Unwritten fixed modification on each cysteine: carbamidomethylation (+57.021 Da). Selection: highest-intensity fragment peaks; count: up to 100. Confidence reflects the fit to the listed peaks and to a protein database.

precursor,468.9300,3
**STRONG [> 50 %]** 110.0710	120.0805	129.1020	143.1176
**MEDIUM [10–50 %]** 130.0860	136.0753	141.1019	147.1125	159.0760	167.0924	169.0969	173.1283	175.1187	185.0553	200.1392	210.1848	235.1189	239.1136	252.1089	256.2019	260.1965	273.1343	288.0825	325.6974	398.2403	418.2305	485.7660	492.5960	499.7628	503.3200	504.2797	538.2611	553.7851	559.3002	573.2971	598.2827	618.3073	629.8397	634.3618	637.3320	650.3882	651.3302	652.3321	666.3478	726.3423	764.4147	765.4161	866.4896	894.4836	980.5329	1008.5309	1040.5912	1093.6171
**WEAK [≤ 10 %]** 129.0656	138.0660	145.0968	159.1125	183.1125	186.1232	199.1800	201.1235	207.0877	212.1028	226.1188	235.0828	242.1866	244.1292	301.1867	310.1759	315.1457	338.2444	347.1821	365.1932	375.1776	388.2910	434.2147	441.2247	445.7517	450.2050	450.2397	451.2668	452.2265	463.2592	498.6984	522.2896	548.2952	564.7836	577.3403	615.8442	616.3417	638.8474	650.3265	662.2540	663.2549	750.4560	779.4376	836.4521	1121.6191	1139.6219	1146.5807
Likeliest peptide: HNLSLNRYFIK
Probability: 99%
Mods: none
Formula: C65H101N19O16
Theoretical neutral mass: 1403.7674 Da
Bonds covered: 8 of 10
Order taken from the database: L5-R7
Marked peaks: 110.0710 (H immonium), 120.0805 (F immonium), 129.1020 (y1-H2O), 130.0860 (y1-NH3), 136.0753 (Y immonium), 147.1125 (y1), 235.0828 (b2-NH3), 242.1866 (y2-H2O), 252.1089 (b2), 260.1965 (y2), 347.1821 (b3-H2O), 365.1932 (b3), 418.2305 (b7++), 434.2147 (b4-H2O), 452.2265 (b4), 463.2592 (prec-NH3+++), 499.7628 (b8++), 564.7836 (b9-NH3++), 573.2971 (b9++), 577.3403 (y9++), 629.8397 (b10++), 634.3618 (y10++), 1040.5912 (y8)

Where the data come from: The specimen is from Homo sapiens. The peptides come from proteins digested with trypsin. Acquisition: HCD on Orbitrap Fusion Lumos.